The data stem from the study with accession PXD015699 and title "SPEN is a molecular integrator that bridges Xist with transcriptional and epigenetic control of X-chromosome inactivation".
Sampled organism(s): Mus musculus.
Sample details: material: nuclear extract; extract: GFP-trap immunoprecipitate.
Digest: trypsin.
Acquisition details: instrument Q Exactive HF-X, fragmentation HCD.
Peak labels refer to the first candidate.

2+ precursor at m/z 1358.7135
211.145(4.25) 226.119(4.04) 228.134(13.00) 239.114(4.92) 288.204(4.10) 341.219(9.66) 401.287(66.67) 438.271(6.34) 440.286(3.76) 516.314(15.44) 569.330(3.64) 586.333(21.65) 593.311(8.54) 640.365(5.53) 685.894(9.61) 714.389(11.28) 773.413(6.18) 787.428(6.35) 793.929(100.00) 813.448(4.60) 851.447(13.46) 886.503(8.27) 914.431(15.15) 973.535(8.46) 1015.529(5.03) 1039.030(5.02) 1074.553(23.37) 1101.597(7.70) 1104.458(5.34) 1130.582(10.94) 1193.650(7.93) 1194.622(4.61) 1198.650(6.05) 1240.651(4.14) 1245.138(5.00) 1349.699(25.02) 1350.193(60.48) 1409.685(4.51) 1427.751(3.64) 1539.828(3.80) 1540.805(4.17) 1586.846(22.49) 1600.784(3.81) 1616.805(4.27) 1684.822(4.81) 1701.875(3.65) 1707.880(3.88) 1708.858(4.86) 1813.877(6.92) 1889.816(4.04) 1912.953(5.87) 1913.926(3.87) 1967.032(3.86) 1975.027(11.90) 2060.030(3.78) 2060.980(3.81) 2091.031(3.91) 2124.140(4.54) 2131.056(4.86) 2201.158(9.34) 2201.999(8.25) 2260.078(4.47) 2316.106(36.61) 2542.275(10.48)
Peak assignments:
| m/z | ion |
|---|---|
| 288.204 | y2 +LR |
| 401.287 | y3 +L |
| 516.314 | y4 +D |
| 773.413 | y6 +QE |
| 973.535 | y8 +SL |
| 1101.597 | y9 +Q |
| 685.894 | y11^2+ +LR |
| 1586.846 | y13 +SE |
| 793.929 | y13^2+ |
| 1701.875 | y14 +D |
| 851.447 | y14^2+ |
| 1039.030 | y17^2+ +FVE |
| 1074.553 | y18^2+ +A |
| 1245.138 | y21^2+ +LVE |
| 228.134 | b2 +LN |
| 341.219 | b3 +L |
| 440.286 | b4 +V |
| 569.330 | b5 +E |
| 640.365 | b6 +A |
| 787.428 | b7 +F |
| 886.503 | b8 +V |
| 1015.529 | b9 +E |
| 1130.582 | b10 +D |
| 2316.106 | b20 |
| 2542.275 | b22 +LL |
| 1240.651 | y10-17 |
| 1684.822 | y14-17 |
| 1912.953 | y16-17 |
| 2060.030 | y17-17 |
| 2131.056 | y18-17 |
| 2260.078 | y19-17 |
| 1813.877 | b16-17 |
| 1349.699 | p-18^2+ |
| 1350.193 | p-17^2+ |
Peptide candidates:
* LNLVEAFVEDSELRQSLQEDLLR: 99%
Modifications: none
Precursor error: +1.7 ppm
Share of listed intensity explained: 73%
Bond coverage: 17 of 22
Taxon: Mus musculus